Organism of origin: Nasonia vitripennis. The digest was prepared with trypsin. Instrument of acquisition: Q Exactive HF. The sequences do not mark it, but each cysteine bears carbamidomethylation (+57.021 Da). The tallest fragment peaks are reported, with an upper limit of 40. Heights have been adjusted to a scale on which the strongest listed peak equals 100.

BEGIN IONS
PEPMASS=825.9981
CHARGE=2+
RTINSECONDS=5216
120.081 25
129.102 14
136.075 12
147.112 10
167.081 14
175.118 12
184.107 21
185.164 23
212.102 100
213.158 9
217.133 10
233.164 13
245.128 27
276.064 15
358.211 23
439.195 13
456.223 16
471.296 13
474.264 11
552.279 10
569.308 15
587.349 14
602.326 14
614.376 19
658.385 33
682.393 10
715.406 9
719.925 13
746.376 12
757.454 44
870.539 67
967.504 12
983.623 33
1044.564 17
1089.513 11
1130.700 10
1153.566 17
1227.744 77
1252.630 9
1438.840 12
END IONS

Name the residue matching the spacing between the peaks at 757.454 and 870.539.
Difference 113.085, in line with leucine or isoleucine (L/I) (residue mass 113.084).

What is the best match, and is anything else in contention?
LVPNPFIIVALNNVK
Confidence in the match: very strong
Also possible: n/a

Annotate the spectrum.
147.11 y1 | 474.26 y4 | 587.35 y5 | 658.39 y6 | 757.45 y7 | 870.54 y8 | 983.62 y9 | 1130.70 y10 | 1227.74 y11 | 614.38 y11^2+ | 1438.84 y13 | 719.93 y13^2+ | 213.16 b2 | 129.10 y1-H2O | 185.16 a2 | 184.11 int. PN-CO | 212.10 int. PN | 217.13 int. PF-CO | 245.13 int. PF | 358.21 int. PFI | 456.22 int. PNPF | 471.30 int. PFII | 569.31 int. PNPFI | 682.39 int. PNPFII | 120.08 F immonium

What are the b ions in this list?
b2.

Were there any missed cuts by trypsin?
No.

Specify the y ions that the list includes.
y1, y4, y5, y6, y7, y8, y9, y10, y11 and y13.

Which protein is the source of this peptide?
Ras GTPase-activating protein 1 (A0A7M7Q9Z1), residues 509 to 523.